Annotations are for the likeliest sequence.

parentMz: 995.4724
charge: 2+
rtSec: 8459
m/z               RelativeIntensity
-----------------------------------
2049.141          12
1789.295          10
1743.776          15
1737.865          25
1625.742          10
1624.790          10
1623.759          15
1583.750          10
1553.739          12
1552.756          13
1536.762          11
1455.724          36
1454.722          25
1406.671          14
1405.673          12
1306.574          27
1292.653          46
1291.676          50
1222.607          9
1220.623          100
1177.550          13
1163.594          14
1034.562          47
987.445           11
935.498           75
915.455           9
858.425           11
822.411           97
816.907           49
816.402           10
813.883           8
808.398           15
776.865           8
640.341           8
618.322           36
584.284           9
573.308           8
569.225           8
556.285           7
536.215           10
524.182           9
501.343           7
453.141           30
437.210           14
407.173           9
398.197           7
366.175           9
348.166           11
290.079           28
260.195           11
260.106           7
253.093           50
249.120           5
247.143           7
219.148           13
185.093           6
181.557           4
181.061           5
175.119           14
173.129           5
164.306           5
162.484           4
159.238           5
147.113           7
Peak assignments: y1 at 175.119; a2 at 219.148; b2 at 247.143; int VC[Carbamidomethyl] at 260.106; int C[Carbamidomethyl]E at 290.079; b3 at 407.173; int C[Carbamidomethyl]EY at 453.141; int C[Carbamidomethyl]EYA at 524.182; b4 at 536.215; y10-H2O++ at 573.308; y5 at 618.322; y7 at 822.411; y8 at 935.498; y9 at 1034.562; y10 at 1163.594; y11 at 1220.623; y12 at 1291.676; y13 at 1454.722; y13 13C at 1455.724; y14 at 1583.750; y15 at 1743.776
Proposed peptides:
  FVC[Carbamidomethyl]EYAGEVLGFSEVQR, 99%
Mods: carbamidomethylation on C3; Elemental formula: C89H132N22O28S; Monoisotopic mass: 1988.9302 Da; Precursor error: +0.0 ppm; Matched intensity: 54%; Cleavages seen: 11 of 16; Organism: Homo sapiens; Observed mass: 1988.930 Da

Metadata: Sample source (organism): Homo sapiens. Recorded for this sample: strain: LoVo. Proteolytic enzyme: trypsin. Fragment ions were generated by HCD.